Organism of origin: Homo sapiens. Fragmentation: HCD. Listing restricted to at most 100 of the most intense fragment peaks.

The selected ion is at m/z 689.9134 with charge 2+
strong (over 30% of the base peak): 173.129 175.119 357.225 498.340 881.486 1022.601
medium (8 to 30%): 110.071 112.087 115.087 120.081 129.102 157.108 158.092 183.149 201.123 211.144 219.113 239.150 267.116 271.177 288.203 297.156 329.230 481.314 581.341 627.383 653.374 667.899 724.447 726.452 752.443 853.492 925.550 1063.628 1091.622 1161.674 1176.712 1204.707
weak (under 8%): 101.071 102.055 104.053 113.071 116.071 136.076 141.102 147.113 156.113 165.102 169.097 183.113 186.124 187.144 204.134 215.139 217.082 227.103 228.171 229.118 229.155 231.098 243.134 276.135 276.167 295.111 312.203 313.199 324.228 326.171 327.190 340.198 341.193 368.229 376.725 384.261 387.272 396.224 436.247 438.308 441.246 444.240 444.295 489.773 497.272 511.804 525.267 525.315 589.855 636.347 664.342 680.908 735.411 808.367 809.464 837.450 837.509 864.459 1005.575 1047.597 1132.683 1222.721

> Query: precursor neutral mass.
A neutral mass of 1377.812 Da follows from (m/z − 1.00728) × 2.

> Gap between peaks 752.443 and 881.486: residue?
Peak-to-peak difference 129.043; matches glutamate (E), residue mass 129.043.

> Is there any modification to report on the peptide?
No, nothing to report.

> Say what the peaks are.
1022.601 y9+, 175.119 y1+, 498.340 y4+, 881.486 b8+, 173.129 a2+, 357.225 b3+, 853.492 a8+, 201.123 b2+, 481.314 y4-NH3+, 1176.712 a11+, 271.177 y2-NH3+, 112.087 immonium R-NH3, 1091.622 b10+, 297.156 internal PAQ, 653.374 b6+, 726.452 y6+, 1063.628 a10+, 752.443 b7+, 925.550 y8+, 211.144 internal PL, 288.203 y2+, 157.108 y1-H2O+, 158.092 y1-NH3+, 329.230 a3+, 1161.674 y10-NH3+, 183.149 internal PL-CO, 627.383 y5+, 581.341 y10-NH3++, 724.447 a7+, 1204.707 b11+, 525.267 internal PAQVE, 340.198 b3-NH3+, 101.071 immonium Q, 102.055 immonium E, 141.102 internal PA-CO, 229.118 internal VE, 1005.575 y9-NH3+, 324.228 internal PLL, 441.246 b8++, 396.224 internal PAQV, 169.097 internal PA, 636.347 b6-NH3+, 511.804 y9++, 525.315 b5+, 589.855 y10++, 384.261 y3-NH3+, 735.411 b7-NH3+, 376.725 b7++, 327.190 b6++, 680.908 prec-H2O++, 227.103 internal EP, 183.113 b2-H2O+, 326.171 internal VEP, 864.459 b8-NH3+, 489.773 b9++

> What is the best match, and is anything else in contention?
  TVRPAQVEPLLR - very high

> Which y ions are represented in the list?
y1, y2, y4, y5, y6, y8, y9 and y10.

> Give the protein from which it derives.
Nicotinate phosphoribosyltransferase (NAPRT, Q6XQN6), residues 464 to 475.

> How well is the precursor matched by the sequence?
The calculated m/z equals 689.9119; accordingly, the error equals +2.2 ppm.